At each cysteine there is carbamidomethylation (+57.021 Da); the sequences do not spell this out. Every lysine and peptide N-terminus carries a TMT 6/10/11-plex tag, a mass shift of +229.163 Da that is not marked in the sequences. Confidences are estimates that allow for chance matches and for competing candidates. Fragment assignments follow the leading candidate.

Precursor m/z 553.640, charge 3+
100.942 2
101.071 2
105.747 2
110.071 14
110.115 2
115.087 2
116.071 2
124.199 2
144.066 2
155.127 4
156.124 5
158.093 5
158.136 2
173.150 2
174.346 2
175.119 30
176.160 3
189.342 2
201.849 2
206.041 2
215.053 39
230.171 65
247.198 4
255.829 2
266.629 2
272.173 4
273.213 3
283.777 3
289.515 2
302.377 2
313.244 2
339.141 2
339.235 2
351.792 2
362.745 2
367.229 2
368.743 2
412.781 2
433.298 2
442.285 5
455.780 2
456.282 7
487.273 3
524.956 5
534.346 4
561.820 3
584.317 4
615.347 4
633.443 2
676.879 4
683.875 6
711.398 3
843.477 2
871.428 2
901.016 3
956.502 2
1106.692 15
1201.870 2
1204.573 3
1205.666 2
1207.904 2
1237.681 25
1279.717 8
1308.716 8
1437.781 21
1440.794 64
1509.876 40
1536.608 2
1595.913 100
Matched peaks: immonium H at 110.07 | y1-NH3 at 158.09 | y1 at 175.12 | cleaved tag at 230.17 | a1 at 339.24 | b2++ at 362.75 | b1 at 367.23 | b4++ at 455.78 | y5-H2O at 584.32 | y8-CH4SO at 871.43
Candidate sequences:
- HKGEM(+15.99)ENALR (90%)
Mods: oxidation on M5
Calculated monoisotopic mass: 1657.8976 Da
Matched intensity: 22%
Bonds covered: 4 of 9
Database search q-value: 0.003
Protein match: A-kinase anchor protein 9 (AKAP9, Q99996)
Protein positions: 467-476
Species: Homo sapiens
Precursor neutral mass: 1657.898 Da
Residues the ladder does not order: G3-E4, M5-L9

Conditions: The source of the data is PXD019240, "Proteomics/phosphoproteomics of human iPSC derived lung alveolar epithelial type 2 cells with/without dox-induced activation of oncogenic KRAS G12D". Organism of origin: Homo sapiens. Experimental condition: strain: iPSC line with NKX2-1 GFP and SFTPC tdTomato reporters; material: iPSC-derived alveolar epithelial type 2 cells; genotype: doxycycline-inducible KRAS G12D in AAVS1; extract: whole proteome; tmt mix: doxycycline vs vehicle. The proteins were cleaved with trypsin. Source instrument: Q Exactive HF-X. Fragment peaks have been charge-reduced to 1+ wherever their charge could be determined.